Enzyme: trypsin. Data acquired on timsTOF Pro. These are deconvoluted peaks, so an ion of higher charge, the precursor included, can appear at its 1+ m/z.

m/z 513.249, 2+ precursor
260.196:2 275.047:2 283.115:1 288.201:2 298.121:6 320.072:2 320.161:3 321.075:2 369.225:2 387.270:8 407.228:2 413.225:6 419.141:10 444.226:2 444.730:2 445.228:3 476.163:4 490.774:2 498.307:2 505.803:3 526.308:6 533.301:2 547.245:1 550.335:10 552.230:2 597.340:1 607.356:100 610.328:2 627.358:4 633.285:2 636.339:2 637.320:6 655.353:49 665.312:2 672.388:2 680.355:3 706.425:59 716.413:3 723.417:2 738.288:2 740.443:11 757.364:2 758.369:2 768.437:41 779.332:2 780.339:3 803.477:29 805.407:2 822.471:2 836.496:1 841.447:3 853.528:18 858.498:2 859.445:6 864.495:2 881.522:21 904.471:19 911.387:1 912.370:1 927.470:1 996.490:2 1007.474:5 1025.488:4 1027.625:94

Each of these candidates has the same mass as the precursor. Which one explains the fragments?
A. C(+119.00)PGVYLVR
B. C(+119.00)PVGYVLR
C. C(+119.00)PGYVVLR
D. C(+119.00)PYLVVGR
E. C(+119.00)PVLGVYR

Choose B, C(+119.00)PVGYVLR. How many b and y ions does each candidate match? 6 for A, 10 for B, 6 for C, 3 for D and 5 for E.

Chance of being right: 90%
Fragment annotation: y5 at 607.356, y6 at 706.425, y7 at 803.477, b3 at 419.141, y4 at 550.335, y3 at 387.270, b4 at 476.163, p at 1025.488, internal-VGY at 320.161, y4-NH3 at 533.301, y2 at 288.201, b2 at 320.072, b6 at 738.288